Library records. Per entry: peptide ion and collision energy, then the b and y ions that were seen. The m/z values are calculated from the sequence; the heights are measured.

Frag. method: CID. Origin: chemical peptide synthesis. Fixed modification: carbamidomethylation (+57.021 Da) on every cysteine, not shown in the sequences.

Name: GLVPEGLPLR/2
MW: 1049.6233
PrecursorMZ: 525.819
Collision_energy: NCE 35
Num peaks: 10
171.113 2 b2
270.181 12 b3
385.256 3 y3
391.232 100 y7++
440.766 8 y8++
497.308 3 y9++
498.340 2 y4
555.361 1 y5
666.382 3 b7
781.457 40 y7

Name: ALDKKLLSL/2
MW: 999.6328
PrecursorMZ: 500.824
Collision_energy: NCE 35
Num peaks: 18
185.128 23 b2
219.134 49 y2
300.155 17 b3
332.218 6 y3
351.250 17 y6++
391.760 10 b7++
408.763 100 y7++
428.250 5 b4
435.276 26 b8++
465.305 52 y8++
556.345 12 b5
573.397 30 y5
669.429 25 b6
701.492 48 y6
782.513 71 b7
816.519 87 y7
869.545 7 b8
929.603 1 y8

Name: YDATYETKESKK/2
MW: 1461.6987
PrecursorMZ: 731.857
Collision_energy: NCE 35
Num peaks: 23
275.208 3 y2
279.098 12 b2
350.135 6 b3
362.240 5 y3
451.182 7 b4
491.282 5 y4
506.769 3 y8++
551.240 2 b9++
557.293 14 y9++
592.812 100 y10++
614.246 3 b5
619.377 4 y5
650.325 31 y11++
658.804 26 b11++
844.336 2 b7
849.468 26 y7
1012.531 16 y8
1101.474 13 b9
1113.579 6 y9
1184.616 21 y10
1188.505 25 b10
1299.643 3 y11
1316.600 17 b11

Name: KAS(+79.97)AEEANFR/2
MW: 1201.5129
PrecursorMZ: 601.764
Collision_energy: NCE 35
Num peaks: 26
175.119 4 y1
200.139 27 b2
284.112 2 b5++
318.659 5 y5++
322.187 13 y2
367.138 5 b3
383.180 5 y6++
384.152 2 b7++
418.698 9 y7++
436.230 17 y3
438.175 6 b4
441.174 3 b8++
502.198 16 y8++
507.267 100 y4
514.708 4 b9++
537.716 20 y9++
567.217 24 b5
636.310 50 y5
696.260 18 b6
765.353 32 y6
767.297 7 b7
836.390 88 y7
881.340 5 b8
1003.388 31 y8
1028.408 3 b9
1074.425 10 y9

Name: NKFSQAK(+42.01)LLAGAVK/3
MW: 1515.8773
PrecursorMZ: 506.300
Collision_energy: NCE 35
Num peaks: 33
147.113 4 y1
243.145 20 b2
246.181 13 y2
279.684 7 y6++
303.156 3 b5++
317.218 4 y3
336.226 21 y7++
338.674 7 b6++
374.240 49 y4
390.214 9 b3
421.279 23 y8++
423.727 83 b7++
445.277 71 y5
456.797 29 y9++
477.246 4 b4
480.269 56 b8++
520.827 5 y10++
536.811 42 b9++
558.361 99 y6
564.343 11 y11++
572.330 36 b10++
600.840 8 b11++
605.304 16 b5
636.359 31 b12++
637.877 52 y12++
671.445 100 y7
676.341 10 b6
685.893 52 b13++
701.924 4 y13++
841.551 12 y8
846.447 14 b7
912.588 4 y9
959.531 7 b8

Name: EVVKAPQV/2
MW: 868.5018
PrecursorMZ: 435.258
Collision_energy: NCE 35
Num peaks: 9
228.644 11 b4++
229.118 22 b2
321.203 44 y6++
343.198 78 y3
376.719 44 b7++
414.235 89 y4
542.330 100 y5
641.398 56 y6
752.430 22 b7

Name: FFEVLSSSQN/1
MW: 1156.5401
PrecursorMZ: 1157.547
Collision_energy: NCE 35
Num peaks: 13
348.151 2 y3
424.187 10 b3
435.183 4 y4
522.215 39 y5
523.255 20 b4
635.299 42 y6
636.339 53 b5
723.371 52 b6
734.368 24 y7
810.403 32 b7
863.411 12 y8
897.435 36 b8
1025.494 100 b9

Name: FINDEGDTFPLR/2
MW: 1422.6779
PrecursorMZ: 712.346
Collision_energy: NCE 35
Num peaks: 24
261.160 12 b2
288.203 4 y2
374.703 2 y6++
375.203 7 b3
385.256 100 y3
467.735 2 y8++
490.230 16 b4
525.249 2 y9++
532.324 47 y4
582.270 22 y10++
619.272 19 b5
633.372 45 y5
638.812 5 y11++
676.294 9 b6
748.399 19 y6
791.321 19 b7
805.420 91 y7
892.368 17 b8
934.463 45 y8
1039.437 32 b9
1049.490 30 y9
1136.490 3 b10
1163.533 79 y10
1249.573 9 b11

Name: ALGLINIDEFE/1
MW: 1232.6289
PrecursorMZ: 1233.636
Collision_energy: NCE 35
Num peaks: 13
424.171 5 y3
468.318 4 b5
539.198 2 y4
582.361 17 b6
652.282 2 y5
695.445 39 b7
766.325 24 y6
810.472 15 b8
879.409 9 y7
939.515 54 b9
992.494 4 y8
1049.515 23 y9
1086.583 100 b10

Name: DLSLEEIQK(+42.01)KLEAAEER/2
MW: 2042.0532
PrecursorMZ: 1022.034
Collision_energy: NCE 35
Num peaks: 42
304.162 11 y2
316.150 2 b3
429.234 2 b4
433.204 15 y3
504.241 24 y4
549.787 2 b9++
558.277 8 b5
575.278 54 y5
613.835 8 b10++
622.336 5 y10++
670.377 13 b11++
678.878 12 y11++
687.320 19 b6
704.321 63 y6
734.898 16 b12++
743.399 33 y12++
770.417 6 b13++
800.404 18 b7
807.920 27 y13++
817.405 86 y7
864.462 25 y14++
870.457 9 b15++
907.978 52 y15++
928.462 19 b8
934.978 6 b16++
945.500 89 y8
964.520 96 y16++
1098.568 43 b9
1115.605 87 y9
1226.663 40 b10
1243.664 100 y10
1339.747 35 b11
1356.748 55 y11
1468.789 43 b12
1485.791 42 y12
1539.826 15 b13
1610.864 16 b14
1614.833 14 y13
1727.917 3 y14
1739.906 14 b15
1814.949 2 y15
1868.949 12 b16

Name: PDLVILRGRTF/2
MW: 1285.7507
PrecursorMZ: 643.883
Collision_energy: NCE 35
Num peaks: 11
213.087 2 b2
326.171 3 b3
425.239 2 b4
480.257 3 y4
481.301 2 y8++
510.819 7 b9++
538.324 100 b5
561.343 13 b10++
595.356 3 y10++
807.509 2 b7
864.530 2 b8

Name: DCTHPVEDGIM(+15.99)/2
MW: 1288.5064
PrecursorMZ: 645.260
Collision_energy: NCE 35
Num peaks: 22
276.065 2 b2
279.137 4 y2
336.159 4 y3
377.113 1 b3
451.186 10 y4
457.208 1 y8++
506.195 2 b9++
507.732 2 y9++
514.171 14 b4
562.737 18 b10++
580.228 15 y5
587.747 12 y10++
611.224 2 b5
679.297 1 y6
710.293 22 b6
776.349 12 y7
839.335 22 b7
913.408 3 y8
954.362 14 b8
1011.384 11 b9
1014.456 4 y9
1124.468 100 b10

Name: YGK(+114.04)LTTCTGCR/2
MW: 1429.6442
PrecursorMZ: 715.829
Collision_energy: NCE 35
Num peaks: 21
335.150 3 y2
339.184 1 b5++
392.171 12 y3
428.176 1 y7++
463.230 57 b3
484.718 1 y8++
493.219 19 y4
548.758 7 b9++
576.314 62 b4
605.787 50 y9++
634.298 18 y10++
653.249 29 y5
677.362 27 b5
754.297 52 y6
778.409 12 b6
855.345 100 y7
938.440 9 b7
968.429 80 y8
1039.488 9 b8
1096.509 3 b9
1256.540 4 b10